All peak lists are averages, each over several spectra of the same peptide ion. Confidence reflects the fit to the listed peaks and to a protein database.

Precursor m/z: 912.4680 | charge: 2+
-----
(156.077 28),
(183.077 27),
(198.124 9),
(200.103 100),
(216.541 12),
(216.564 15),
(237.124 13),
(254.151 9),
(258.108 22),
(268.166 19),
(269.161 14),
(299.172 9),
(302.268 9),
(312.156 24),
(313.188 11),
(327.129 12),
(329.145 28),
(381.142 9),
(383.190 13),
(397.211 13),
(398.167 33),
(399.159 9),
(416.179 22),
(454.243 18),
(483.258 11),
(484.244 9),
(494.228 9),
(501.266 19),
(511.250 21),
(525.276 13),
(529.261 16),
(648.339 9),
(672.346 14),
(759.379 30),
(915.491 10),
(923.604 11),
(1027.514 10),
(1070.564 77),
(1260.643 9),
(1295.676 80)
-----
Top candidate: AQESLPQPTISFAGQLH (prob. 0.99)
Formula: C81H126N22O26 | Theoretical neutral mass: 1822.9214 Da | Explained intensity: 70% | Cleavages seen: 11 of 16 | Taxon: Escherichia coli | Order not fixed by the main ion series: A1-Q2, P6-Q7, P8-I10, G14-Q15
Peak identities: 156.077 [y_1], 183.077 [b_2-NH3], 200.103 [b_2], 258.108 [int(QE)], 269.161 [y_2], 299.172 [int(GQL)], 329.145 [b_3], 398.167 [b_4-H2O], 416.179 [b_4], 454.243 [y_4], 501.266 [a_5], 511.250 [b_5-H2O], 525.276 [y_5], 529.261 [b_5], 648.339 [y_12++], 672.346 [y_6], 759.379 [y_7], 1070.564 [y_10], 1295.676 [y_12]

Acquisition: In terms of species, the sample is from Escherichia coli. Fragmentation: HCD.